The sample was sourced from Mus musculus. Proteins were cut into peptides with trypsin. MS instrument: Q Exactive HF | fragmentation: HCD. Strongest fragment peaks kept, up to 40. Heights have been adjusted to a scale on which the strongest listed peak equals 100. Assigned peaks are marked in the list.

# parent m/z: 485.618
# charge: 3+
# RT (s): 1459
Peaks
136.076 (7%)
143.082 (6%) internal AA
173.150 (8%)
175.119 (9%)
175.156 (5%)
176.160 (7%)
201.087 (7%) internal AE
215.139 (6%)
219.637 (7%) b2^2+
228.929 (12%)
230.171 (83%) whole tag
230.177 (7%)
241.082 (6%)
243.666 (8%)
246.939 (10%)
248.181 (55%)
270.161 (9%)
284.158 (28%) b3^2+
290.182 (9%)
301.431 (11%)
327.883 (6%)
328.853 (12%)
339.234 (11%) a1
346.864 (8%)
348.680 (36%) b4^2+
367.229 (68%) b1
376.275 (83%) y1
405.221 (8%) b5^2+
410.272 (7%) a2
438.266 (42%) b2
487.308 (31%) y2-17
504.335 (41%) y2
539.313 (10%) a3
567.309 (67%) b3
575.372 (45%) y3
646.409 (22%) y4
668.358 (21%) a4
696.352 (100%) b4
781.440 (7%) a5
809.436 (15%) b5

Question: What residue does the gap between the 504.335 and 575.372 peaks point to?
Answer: The residue mass of alanine (A) is 71.037, which matches the gap of 71.037.

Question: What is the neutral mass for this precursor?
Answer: The neutral mass is 1453.832 Da, from (m/z − 1.00728) × 3.

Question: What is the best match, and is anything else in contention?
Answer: (+229.16)-HAEELAAQK(+229.16)
Probability: 0.99

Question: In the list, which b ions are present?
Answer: b1, b2, b3, b4 and b5.

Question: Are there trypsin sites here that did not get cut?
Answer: None.